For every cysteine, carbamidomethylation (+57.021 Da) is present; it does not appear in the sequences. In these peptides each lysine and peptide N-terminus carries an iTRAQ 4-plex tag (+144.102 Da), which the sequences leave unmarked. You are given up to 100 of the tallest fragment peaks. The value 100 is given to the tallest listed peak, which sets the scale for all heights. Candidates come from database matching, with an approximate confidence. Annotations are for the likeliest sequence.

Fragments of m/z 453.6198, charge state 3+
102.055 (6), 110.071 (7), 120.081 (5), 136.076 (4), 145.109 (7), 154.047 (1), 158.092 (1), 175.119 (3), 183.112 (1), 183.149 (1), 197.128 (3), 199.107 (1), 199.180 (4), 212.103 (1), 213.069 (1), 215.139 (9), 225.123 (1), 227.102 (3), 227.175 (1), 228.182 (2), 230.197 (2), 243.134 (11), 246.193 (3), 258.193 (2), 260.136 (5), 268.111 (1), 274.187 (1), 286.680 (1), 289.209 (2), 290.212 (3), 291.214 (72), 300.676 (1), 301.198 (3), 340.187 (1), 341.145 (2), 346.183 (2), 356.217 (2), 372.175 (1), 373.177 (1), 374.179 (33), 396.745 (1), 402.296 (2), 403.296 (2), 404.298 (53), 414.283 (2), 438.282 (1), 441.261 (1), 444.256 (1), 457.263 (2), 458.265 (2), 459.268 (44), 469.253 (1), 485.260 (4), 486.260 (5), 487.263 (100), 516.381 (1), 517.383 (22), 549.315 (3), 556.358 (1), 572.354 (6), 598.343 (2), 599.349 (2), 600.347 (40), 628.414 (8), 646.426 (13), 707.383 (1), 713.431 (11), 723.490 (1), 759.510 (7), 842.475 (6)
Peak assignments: [(291.214, "y1 +K"), (404.298, "y2 +L"), (517.383, "y3 +L"), (646.426, "y4 +E"), (759.510, "y5 +L"), (260.136, "b1 +D"), (374.179, "b2 +N"), (487.263, "b3 +L"), (600.347, "b4 +I"), (713.431, "b5 +L"), (842.475, "b6 +E"), (274.187, "y1-NH3"), (628.414, "y4-H2O"), (469.253, "b3-H2O"), (346.183, "a2"), (459.268, "a3"), (572.354, "a4"), (199.180, "int LI-CO"), (215.139, "int LE-CO"), (225.123, "int LE-H2O"), (227.175, "int LI"), (243.134, "int LE"), (356.217, "int ILE"), (102.055, "Imm-E"), (145.109, "intact tag")]
Putative peptide: DNLILELLK 0.99
Modified residues: only the fixed ones
Formula: C57[13C]6H111N13[15N]2O17
Precursor mass error: -3.6 ppm
Matched intensity: 83%
Backbone bonds with an ion: 8 of 8
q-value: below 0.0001
Protein match: V-type proton ATPase subunit E 2 (Atp6v1e2, Q9D593)
Species: Mus musculus
Precursor neutral mass: 1357.838 Da

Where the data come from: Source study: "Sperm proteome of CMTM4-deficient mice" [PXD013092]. The sample is from Mus musculus. Recorded for this sample: material: sperm; itraq mix: Cmtm4 knockout and wild type. Enzyme used for proteolysis: trypsin. MS used: Q Exactive.